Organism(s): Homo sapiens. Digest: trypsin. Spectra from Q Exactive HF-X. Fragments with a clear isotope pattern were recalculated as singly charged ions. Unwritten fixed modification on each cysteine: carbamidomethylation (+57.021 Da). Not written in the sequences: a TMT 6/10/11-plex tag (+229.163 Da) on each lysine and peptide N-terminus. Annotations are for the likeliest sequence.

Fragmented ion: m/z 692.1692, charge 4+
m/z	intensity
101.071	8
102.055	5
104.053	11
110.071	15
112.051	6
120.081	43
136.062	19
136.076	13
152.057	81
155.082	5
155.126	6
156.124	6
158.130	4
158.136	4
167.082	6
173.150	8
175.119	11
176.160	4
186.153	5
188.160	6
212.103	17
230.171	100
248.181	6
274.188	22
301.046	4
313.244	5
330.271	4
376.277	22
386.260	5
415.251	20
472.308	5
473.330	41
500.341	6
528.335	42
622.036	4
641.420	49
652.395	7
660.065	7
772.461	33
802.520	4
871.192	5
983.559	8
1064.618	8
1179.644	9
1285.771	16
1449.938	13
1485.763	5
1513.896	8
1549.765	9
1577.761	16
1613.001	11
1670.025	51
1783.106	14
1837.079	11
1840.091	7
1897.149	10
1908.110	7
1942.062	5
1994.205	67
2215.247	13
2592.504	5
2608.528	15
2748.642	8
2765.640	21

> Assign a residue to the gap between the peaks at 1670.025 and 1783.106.
The observed gap, 113.081, agrees with the residue mass of leucine or isoleucine (L/I), 113.084.

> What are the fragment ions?
mz,ion
376.28,y1
1449.94,y7
1613.00,y8
1670.03,y9
1783.11,y10
1897.15,y11
1994.21,y12
415.25,b2
528.34,b3
641.42,b4
772.46,b5
983.56,b7
500.34,a3
2765.64,precursor
101.07,imm. Q
104.05,imm. M
136.08,imm. Y
230.17,intact tag

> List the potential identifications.
#1 GQILMPNIGYGSNKKTK (99%)